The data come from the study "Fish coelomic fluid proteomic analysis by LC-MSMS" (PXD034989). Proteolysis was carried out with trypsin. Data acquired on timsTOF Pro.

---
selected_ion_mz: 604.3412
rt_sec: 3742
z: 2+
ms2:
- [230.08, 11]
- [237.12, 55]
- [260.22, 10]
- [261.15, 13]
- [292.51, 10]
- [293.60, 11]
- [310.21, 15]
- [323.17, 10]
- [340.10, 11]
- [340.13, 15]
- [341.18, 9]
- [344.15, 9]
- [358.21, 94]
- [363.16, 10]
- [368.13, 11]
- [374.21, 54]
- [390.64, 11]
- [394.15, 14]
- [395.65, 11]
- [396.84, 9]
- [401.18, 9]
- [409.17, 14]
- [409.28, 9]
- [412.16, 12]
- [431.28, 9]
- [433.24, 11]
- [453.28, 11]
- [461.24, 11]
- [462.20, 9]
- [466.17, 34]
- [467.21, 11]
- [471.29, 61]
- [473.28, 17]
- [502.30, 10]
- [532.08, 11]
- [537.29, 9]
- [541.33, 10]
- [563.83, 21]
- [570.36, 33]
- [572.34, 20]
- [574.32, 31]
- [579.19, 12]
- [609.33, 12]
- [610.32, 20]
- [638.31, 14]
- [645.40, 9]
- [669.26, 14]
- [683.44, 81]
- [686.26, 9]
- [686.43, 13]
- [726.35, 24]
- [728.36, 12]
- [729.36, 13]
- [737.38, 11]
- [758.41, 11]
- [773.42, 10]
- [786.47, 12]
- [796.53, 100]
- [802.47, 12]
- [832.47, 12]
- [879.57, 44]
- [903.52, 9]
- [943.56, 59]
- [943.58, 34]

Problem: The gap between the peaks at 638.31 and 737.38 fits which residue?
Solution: Peak-to-peak difference 99.07; matches valine (V), residue mass 99.07.

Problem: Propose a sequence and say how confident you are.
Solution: TYM[+15.9949]LLVLPNK
Posterior probability: 0.99

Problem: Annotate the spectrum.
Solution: 237.12 a2 | 261.15 y2 | 310.21 int VLP | 341.18 y3-NH3 | 358.21 y3 | 374.21 int M[+15.9949]LL | 412.16 b3 | 453.28 y4-H2O | 461.24 b4-CH4SO | 471.29 y4 | 473.28 int M[+15.9949]LLV | 570.36 y5 | 572.34 prec-CH4SO(2+) | 574.32 b5-CH4SO | 610.32 a5 | 638.31 b5 | 683.44 y6 | 737.38 b6 | 786.47 b7-CH4SO | 796.53 y7 | 832.47 b7-H2O | 879.57 y8-CH4SO | 943.56 y8

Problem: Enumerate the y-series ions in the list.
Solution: y2, y3, y4, y5, y6, y7 and y8.